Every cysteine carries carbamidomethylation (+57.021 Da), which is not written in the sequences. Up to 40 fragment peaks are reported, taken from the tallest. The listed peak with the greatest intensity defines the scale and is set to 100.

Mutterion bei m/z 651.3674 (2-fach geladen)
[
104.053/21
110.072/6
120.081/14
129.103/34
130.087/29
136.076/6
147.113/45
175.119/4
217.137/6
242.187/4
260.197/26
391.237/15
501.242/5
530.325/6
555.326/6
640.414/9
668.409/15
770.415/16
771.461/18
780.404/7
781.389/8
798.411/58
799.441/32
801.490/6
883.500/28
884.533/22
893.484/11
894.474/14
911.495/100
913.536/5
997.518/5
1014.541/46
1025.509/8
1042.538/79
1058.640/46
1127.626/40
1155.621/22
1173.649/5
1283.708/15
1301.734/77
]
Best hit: QDTRPSLIMLK
Match probability: 99%
Modified residues: none | Error: +2.3 ppm | Intensity explained: 81% | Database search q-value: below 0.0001 | Residues the ladder does not order: Q1-D2, T3-R4, P5-L7
Ions assigned:
| m/z | ion |
|---|---|
| 104.053 | imm. M |
| 129.103 | y1-H2O |
| 130.087 | y1-NH3 |
| 147.113 | y1 |
| 242.187 | y2-H2O |
| 260.197 | y2 |
| 391.237 | y3 |
| 501.242 | b4 |
| 770.415 | a7 |
| 780.404 | b7-H2O |
| 781.389 | b7-NH3 |
| 798.411 | b7 |
| 801.490 | y7 |
| 883.500 | a8 |
| 893.484 | b8-H2O |
| 894.474 | b8-NH3 |
| 911.495 | b8 |
| 1014.541 | a9 |
| 1025.509 | b9-NH3 |
| 1042.538 | b9 |
| 1058.640 | y9 |
| 1127.626 | a10 |
| 1155.621 | b10 |
| 1301.734 | parent |

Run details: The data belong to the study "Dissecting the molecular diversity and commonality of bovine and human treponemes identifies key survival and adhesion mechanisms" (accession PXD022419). Experimental condition: organism: Treponema phagedenis; material: cell pellet. Enzymatic digestion was performed using trypsin. MS used: Q Exactive.